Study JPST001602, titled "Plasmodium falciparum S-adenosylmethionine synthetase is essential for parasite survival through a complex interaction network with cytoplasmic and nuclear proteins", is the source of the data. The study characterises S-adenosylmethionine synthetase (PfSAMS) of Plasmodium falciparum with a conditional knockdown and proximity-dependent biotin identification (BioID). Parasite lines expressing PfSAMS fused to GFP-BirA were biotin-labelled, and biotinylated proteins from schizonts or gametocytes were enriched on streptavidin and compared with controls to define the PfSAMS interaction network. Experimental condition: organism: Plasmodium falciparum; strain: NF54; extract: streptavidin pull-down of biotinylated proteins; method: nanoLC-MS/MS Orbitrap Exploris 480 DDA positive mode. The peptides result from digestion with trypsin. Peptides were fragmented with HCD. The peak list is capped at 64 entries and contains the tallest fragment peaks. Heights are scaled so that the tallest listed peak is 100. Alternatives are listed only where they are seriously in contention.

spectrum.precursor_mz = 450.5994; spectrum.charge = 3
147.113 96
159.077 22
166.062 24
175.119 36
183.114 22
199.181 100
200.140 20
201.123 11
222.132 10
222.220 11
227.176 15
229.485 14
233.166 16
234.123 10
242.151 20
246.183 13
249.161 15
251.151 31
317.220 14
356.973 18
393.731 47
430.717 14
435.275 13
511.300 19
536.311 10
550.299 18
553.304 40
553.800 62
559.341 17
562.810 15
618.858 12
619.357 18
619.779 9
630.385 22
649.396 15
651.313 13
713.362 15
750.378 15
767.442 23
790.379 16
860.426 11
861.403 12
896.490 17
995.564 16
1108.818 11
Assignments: a_2 199.181; y_1 147.113; y_10-NH3++ 553.800; y_10-H2O++ 553.304; y_7 767.442; y_6 630.385; internal-LQ 242.151; y_11++ isotope 619.357; y_5 559.341; y_8 896.490; y_9 995.564; b_2 227.176; y_3 317.220; y_2 246.183; y_11++ 618.858
Best match: LLQVEHALEAVK
Assignment confidence: 0.99
Mods: none
Error: +3.6 ppm
Peptide ends: one end was not made by the enzyme
Order taken from the database: L8-E9